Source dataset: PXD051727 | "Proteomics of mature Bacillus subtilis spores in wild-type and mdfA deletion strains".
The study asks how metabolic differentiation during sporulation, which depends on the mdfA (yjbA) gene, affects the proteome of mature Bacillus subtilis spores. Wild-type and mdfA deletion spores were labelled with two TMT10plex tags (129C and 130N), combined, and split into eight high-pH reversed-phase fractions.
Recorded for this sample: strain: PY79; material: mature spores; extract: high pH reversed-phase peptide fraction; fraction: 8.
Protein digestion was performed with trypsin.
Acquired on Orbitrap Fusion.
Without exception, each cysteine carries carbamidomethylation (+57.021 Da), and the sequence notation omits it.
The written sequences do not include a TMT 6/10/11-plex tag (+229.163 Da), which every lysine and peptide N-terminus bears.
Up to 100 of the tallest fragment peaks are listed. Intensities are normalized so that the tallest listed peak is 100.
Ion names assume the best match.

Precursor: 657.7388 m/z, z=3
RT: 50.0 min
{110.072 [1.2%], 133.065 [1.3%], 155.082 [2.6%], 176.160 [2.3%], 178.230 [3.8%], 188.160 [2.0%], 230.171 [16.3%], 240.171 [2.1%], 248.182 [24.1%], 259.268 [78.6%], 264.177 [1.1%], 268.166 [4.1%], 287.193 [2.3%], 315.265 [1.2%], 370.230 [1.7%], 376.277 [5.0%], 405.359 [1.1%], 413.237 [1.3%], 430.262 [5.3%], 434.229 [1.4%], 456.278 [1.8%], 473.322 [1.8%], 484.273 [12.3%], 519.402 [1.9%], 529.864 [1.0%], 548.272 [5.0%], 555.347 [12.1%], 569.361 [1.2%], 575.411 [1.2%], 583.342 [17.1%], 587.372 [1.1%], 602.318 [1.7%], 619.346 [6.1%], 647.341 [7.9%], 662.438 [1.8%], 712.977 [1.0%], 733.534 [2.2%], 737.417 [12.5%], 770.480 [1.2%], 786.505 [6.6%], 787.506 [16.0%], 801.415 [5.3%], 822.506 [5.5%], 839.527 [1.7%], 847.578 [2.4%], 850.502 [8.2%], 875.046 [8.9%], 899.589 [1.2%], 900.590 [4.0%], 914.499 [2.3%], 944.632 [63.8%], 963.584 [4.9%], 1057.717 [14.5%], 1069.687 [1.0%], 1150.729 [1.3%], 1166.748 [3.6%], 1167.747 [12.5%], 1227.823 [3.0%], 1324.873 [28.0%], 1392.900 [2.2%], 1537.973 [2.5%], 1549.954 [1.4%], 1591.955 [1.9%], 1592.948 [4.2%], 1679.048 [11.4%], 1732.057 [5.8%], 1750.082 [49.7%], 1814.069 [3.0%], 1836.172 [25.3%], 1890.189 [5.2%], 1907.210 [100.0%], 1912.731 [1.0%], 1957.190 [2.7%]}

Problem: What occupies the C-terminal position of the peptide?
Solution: K, that is, lysine.

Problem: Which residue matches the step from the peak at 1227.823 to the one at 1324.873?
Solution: A residue mass of 97.053, that of proline (P), matches the observed gap of 97.050.

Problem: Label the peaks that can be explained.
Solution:
m/z 376.277: y1
m/z 733.534: y2
m/z 847.578: y3
m/z 944.632: y4
m/z 1057.717: y5
m/z 1227.823: y7
m/z 1324.873: y8
m/z 287.193: b1
m/z 434.229: b2
m/z 548.272: b3
m/z 647.341: b4
m/z 801.415: b6
m/z 914.499: b7
m/z 370.230: b2-CH4SO
m/z 484.273: b3-CH4SO
m/z 583.342: b4-CH4SO
m/z 737.417: b6-CH4SO
m/z 850.502: b7-CH4SO
m/z 963.584: b8-CH4SO
m/z 619.346: a4
m/z 268.166: internal PGI
m/z 569.361: internal PNK
m/z 230.171: cleaved tag

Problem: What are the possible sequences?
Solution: GM(ox)NVPGILPNKK (confidence 0.99)